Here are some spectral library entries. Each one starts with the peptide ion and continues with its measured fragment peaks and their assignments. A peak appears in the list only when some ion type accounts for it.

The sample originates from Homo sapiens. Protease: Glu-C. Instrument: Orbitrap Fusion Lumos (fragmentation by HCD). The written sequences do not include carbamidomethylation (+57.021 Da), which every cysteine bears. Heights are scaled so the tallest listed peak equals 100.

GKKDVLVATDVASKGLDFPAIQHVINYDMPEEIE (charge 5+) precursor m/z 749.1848
110.071=13% <H immonium>|120.081=22% <F immonium>|130.050=13% <y1-H2O>|136.076=21% <Y immonium>|148.060=49% <y1>|261.145=36% <y2>|
338.136=7% <int PEE-H2O>|356.146=100% <int PEE>|393.142=7% <int NYD>|469.229=8% <int PEEI>|528.316=10% <b5>|616.282=15% <y5>|
641.400=15% <b6>|706.912=9% <b14^2+>|740.469=17% <b7>|797.774=8% <b23^3+>|811.503=9% <b8>|830.799=7% <b24^3+>|
831.132=16% <b24^3+ iso1>|849.480=21% <b17^2+>|868.488=11% <b25^3+>|868.827=20% <b25^3+ iso1>|906.505=12% <b26^3+>|906.842=31% <b26^3+ iso1>|
914.506=7% <b18-NH3^2+>|923.012=24% <b18^2+>|999.204=78% <b28^3+>|1007.052=11% <b20^2+>|1027.582=7% <b10>|1042.886=16% <b29^3+>|
1043.219=38% <b29^3+ iso1>|1127.633=8% <b22^2+>
Confidence: firm

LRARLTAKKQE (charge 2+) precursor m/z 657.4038
130.050=3% <y1-H2O>|148.061=6% <y1>|253.166=8% <b2-NH3>|258.109=6% <y2-H2O>|259.093=7% <y2-NH3>|270.193=4% <b2>|
276.120=7% <y2>|404.215=11% <y3>|455.802=6% <b8^2+>|497.332=3% <b4>|510.845=5% <b9-H2O^2+>|511.338=9% <b9-NH3^2+>|
519.850=34% <b9^2+>|532.310=2% <y4>|574.874=13% <b10-H2O^2+>|575.369=21% <b10-NH3^2+>|583.879=26% <b10^2+>|603.350=2% <y5>|
648.401=15% <parent-H2O^2+>|648.894=100% <parent-NH3^2+>|694.443=2% <b6-NH3>|765.473=4% <b7-NH3>|782.502=3% <b7>|817.482=2% <y7>|
893.570=9% <b8-NH3>|910.597=6% <b8>|1021.664=8% <b9-NH3>|1038.693=5% <b9>|1044.619=9% <y9>
Confidence: firm

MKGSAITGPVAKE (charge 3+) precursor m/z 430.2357
102.055=5% <E immonium>|104.053=13% <M immonium>|127.087=21% <int GP-CO>|130.050=5% <y1-H2O>|131.082=9% <int SA-CO>|148.061=14% <y1>|
155.082=20% <int GP>|157.134=4% <int AI-CO>|159.077=12% <int SA>|169.134=30% <int PV-CO>|185.129=3% <int AI>|197.129=18% <int PV>|
198.088=13% <int GSA-H2O>|200.140=56% <int AK>|215.121=3% <y4-NH3^2+>|215.140=3% <int IT>|216.098=5% <int GSA>|238.120=3% <b5^2+>|
254.151=19% <int GPV>|256.130=6% <int TGP>|259.130=6% <y2-NH3>|260.144=9% <b2>|268.166=20% <int PVA>|272.161=100% <y5^2+>|
276.156=56% <y2>|299.209=5% <int VAK>|300.672=13% <y6^2+>|317.165=3% <b3>|325.188=16% <int GPVA>|329.183=14% <y3-H2O>|
344.194=15% <int KGSA>|345.190=3% <b7^2+>|347.194=68% <y3>|351.197=3% <y7^2+>|355.199=5% <int TGPV>|396.262=12% <int PVAK>|
404.197=3% <b4>|446.262=42% <y4>|447.238=5% <a5>|457.224=11% <b5-H2O>|475.235=50% <b5>|543.315=63% <y5>|
560.324=12% <a6>|570.310=6% <b6-H2O>|582.325=3% <y6-H2O>|588.319=29% <b6>|600.336=48% <y6>|683.373=4% <y7-H2O>|
701.384=36% <y7>|728.377=3% <b8-H2O>|746.388=6% <b8>
Confidence: firm

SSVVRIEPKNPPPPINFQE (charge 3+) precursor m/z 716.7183
120.081=95% <F immonium>|130.050=20% <y1-H2O>|148.060=63% <y1>|175.071=9% <b2>|183.149=17% <int PI-CO>|200.139=11% <int IN-CO>|
211.144=11% <int PI>|226.155=26% <int PK>|228.134=16% <int IN>|234.123=19% <int NF-CO>|258.108=53% <y2-H2O>|259.092=46% <y2-NH3>|
262.118=10% <int NF>|276.119=26% <y2>|276.134=30% <int FQ>|325.187=9% <int PIN>|406.161=18% <y3-NH3>|423.188=8% <y3>|
502.302=14% <int PPPPI>|519.292=8% <int PPPIN>|546.811=11% <b10-H2O^2+>|555.817=19% <b10^2+>|556.318=21% <b10^2+ iso1>|595.833=13% <b11-NH3^2+>|
604.343=20% <b11^2+>|616.344=26% <int PPPPIN>|642.397=13% <b6>|652.869=23% <b12^2+>|666.365=10% <int PPPINF>|701.396=25% <b13^2+>|
771.435=72% <b7>|797.956=9% <b15-NH3^2+>|806.464=62% <b15^2+>|844.419=11% <y7>|854.971=16% <b16-NH3^2+>|855.473=24% <b16-NH3^2+ iso1>|
863.484=100% <b16^2+>|868.480=14% <b8>|929.005=11% <y16-H2O^2+>|937.019=35% <b17^2+>|996.582=11% <b9>|1001.045=9% <b18^2+>|
1093.607=11% <b10-NH3>|1110.624=47% <b10>|1207.684=8% <b11>
Confidence: firm

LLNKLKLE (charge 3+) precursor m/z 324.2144
84.045=6% <E-H2O immonium>|84.081=20% <K-NH3 immonium>|86.097=100% <L/I immonium>|87.055=2% <N immonium>|102.055=6% <E immonium>|130.050=5% <y1-H2O>|
148.061=11% <y1>|199.181=5% <a2>|261.145=3% <y2>|307.201=1% <y5-NH3^2+>|315.714=1% <y5^2+>|355.271=3% <int LKL>|
355.747=1% <b6^2+>|356.230=5% <int LNK>|370.281=1% <int KLK>|372.735=3% <y6^2+>|389.240=8% <y3>|420.764=1% <y7-NH3^2+>|
452.288=2% <b4-NH3>|483.367=1% <int KLKL>|484.324=1% <int NKLK>|502.324=5% <y4>|630.419=5% <y5>|727.438=1% <y6-NH3>|
744.464=2% <y6>
Confidence: good
Other possibilities: KIINLKLE, speculative